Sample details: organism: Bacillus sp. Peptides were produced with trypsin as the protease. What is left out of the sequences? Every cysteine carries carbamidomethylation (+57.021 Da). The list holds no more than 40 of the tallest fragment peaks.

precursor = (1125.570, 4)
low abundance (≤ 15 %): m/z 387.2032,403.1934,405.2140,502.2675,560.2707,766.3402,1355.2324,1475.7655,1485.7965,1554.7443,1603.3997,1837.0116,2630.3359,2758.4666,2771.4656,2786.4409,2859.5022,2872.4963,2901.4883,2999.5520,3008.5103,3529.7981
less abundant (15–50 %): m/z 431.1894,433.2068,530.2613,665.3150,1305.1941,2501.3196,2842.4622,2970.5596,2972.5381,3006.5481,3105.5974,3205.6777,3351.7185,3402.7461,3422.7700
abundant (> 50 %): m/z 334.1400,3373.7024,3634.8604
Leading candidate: ADFVGFEVPDAFVVGYGLDYAERYRNLPYIGVLKPAVYES, probable, 90%
PTMs: none; Formula: C213H308N48O60; Calculated mass: 4498.2525 Da; Measured neutral mass: 4498.251 Da; Order taken from the database: A1-F3, G5-E7, P9-D10, F12-V13, G15-Y16, G17-D19, Y20-K34, P35-S40
Fragment assignments: b3 (334.1400), a4 (405.2140), int PDAF (431.1894), b4 (433.2068), int PDAFV (530.2613), int PAVYE (560.2707), y6 (665.3150), b7 (766.3402), y21 (2501.3196), y24 (2786.4409), y26 (3006.5481), y27 (3105.5974), y29 (3351.7185), y30 (3422.7700), y32 (3634.8604)